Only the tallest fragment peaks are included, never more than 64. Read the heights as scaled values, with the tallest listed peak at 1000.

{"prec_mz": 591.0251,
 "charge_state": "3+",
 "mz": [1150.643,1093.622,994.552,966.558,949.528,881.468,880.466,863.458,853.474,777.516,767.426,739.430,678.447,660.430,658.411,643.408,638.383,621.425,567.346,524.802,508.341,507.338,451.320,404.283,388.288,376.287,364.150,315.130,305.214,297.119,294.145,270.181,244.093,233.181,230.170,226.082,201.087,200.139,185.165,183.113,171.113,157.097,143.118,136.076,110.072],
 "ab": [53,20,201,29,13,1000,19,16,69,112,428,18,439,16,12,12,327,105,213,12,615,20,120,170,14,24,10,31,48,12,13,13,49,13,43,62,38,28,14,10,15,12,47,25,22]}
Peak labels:
  451.320 y1
  508.341 y2
  621.425 y3
  678.447 y4
  777.516 y5
  404.283 b1
  567.346 b2
  638.383 b3
  767.426 b4
  881.468 b5
  994.552 b6
  1093.622 b7
  1150.643 b8
  863.458 b5-H2O
  376.287 a1
  739.430 a4
  853.474 a5
  966.558 a6
  143.118 int. GI-CO
  157.097 int. VG
  171.113 int. GI
  201.087 int. AE
  226.082 int. EN-H2O
  244.093 int. EN
  270.181 int. IVG
  297.119 int. AEN-H2O
  315.130 int. AEN
  364.150 int. YAE
  136.076 Imm-Y
  305.214 cleaved tag
Candidate: (tmtpro)-VYAENIVGIGK(tmtpro), probability 0.99
Calculated mass: 1770.0537 Da
Share of listed intensity explained: 94%
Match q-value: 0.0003
Source protein: Titin (TTN, A0A9F5I8Y1)
Species: Python bivittatus

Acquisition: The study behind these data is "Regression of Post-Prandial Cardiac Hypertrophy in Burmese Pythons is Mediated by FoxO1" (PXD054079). The specimen is from Python bivittatus. Sample conditions: material: heart ventricle tissue; mixed: pooled feeding timepoints (TMT multiplex). The protein sample was treated with trypsin for digestion. Spectra were acquired on Q Exactive HF-X. Where isotope peaks gave a fragment's charge, it was converted to its singly charged m/z.